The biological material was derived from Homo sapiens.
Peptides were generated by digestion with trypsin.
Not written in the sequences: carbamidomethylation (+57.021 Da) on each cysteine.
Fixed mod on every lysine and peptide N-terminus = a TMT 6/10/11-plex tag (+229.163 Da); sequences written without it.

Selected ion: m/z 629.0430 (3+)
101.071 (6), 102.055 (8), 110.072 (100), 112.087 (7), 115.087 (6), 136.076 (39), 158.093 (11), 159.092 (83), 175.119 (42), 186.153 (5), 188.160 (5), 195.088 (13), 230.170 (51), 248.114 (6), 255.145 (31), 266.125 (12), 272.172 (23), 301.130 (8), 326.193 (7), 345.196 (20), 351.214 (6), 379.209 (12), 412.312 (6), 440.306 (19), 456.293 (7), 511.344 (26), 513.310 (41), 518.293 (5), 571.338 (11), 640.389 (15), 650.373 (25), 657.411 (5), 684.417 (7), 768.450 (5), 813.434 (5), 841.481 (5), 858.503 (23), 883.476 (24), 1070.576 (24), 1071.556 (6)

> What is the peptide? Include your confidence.
1. DLKPDNILITER (firm)

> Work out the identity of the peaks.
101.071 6 ?
102.055 8 E immonium
110.072 100 ?
112.087 7 R-17 immonium
115.087 6 ?
136.076 39 ?
158.093 11 y1-17
159.092 83 ?
175.119 42 y1
186.153 5 ?
188.160 5 ?
195.088 13 ?
230.170 51 cleaved tag
248.114 6 ?
255.145 31 ?
266.125 12 ?
272.172 23 ?
301.130 8 ?
326.193 7 ?
345.196 20 b1
351.214 6 ?
379.209 12 ?
412.312 6 ?
440.306 19 ?
456.293 7 ?
511.344 26 ?
513.310 41 ?
518.293 5 y4
571.338 11 b6^2+
640.389 15 ?
650.373 25 ?
657.411 5 ?
684.417 7 b8^2+
768.450 5 ?
813.434 5 ?
841.481 5 y7-17
858.503 23 y7
883.476 24 ?
1070.576 24 y9
1071.556 6 ?

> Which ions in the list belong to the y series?
y1, y4, y7 and y9.

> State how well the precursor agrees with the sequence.
Calc. m/z 629.0435, error -0.8 ppm.

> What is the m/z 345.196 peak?
Peak m/z 345.196 -> b1: the first residue (D), charge 1+.

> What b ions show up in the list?
b1, b6 and b8.